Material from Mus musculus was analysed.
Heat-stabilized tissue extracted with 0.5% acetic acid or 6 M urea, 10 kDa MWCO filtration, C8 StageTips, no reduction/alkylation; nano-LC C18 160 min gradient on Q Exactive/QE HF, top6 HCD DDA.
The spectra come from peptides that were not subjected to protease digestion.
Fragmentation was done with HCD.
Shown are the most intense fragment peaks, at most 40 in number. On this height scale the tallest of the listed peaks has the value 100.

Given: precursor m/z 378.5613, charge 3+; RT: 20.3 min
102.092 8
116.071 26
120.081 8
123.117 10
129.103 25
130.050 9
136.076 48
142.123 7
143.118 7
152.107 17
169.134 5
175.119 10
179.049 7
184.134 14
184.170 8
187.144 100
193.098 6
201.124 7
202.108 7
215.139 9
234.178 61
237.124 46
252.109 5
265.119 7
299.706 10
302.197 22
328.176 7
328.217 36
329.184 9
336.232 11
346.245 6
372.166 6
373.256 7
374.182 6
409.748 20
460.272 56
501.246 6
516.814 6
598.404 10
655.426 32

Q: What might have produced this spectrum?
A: TITYGPKVVR 99%

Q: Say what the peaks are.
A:
mz,ion
175.119,y1
373.256,y3
598.404,y5
299.706,y5 2+
655.426,y6
328.217,y6 2+
409.748,y7 2+
460.272,y8 2+
516.814,y9 2+
215.139,b2
187.144,a2
237.124,int(TY-CO)
265.119,int(TY)
136.076,imm(Y)